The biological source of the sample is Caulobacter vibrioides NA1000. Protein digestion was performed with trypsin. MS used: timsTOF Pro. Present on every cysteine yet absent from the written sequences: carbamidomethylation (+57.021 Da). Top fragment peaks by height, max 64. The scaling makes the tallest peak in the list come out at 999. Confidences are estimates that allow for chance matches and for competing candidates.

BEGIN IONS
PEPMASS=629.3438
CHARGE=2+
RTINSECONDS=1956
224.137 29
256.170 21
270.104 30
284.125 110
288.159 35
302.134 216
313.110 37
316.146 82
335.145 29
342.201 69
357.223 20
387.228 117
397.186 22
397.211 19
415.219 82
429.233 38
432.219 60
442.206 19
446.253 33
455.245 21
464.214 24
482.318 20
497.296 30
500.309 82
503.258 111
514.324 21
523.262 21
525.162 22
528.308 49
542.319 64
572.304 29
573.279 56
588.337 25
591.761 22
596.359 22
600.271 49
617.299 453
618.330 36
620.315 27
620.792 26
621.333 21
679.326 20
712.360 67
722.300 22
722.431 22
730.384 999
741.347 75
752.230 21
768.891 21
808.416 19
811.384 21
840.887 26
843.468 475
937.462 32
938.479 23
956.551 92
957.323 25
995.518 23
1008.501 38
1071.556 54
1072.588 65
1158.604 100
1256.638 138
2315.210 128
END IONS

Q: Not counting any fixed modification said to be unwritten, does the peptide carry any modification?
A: Negative.

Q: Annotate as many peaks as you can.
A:
y3 432.219
y4 503.258
y5 617.299
y6 730.384
y7 843.468
y8 956.551
y10 1158.604
b3 302.134
b4 415.219
b5 528.308
y5-NH3 600.271
b3-H2O 284.125
b4-H2O 397.211
a5 500.309
internal DLL 342.201
internal SDLL 429.233

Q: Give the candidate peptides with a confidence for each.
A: {"VSDLLLNAQER": 0.99}

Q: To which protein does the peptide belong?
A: Sensor protein DivL (divL, Q9RQQ9), residues 617 to 627.

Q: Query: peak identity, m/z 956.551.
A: Peak at m/z 956.551, assigned y8: the last 8 residues (LLLNAQER), charge 1+.

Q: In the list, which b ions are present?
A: b3, b4 and b5.

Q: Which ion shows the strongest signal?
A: m/z 730.384 is labelled y6, which refers to the last 6 residues (LNAQER), charge 1+.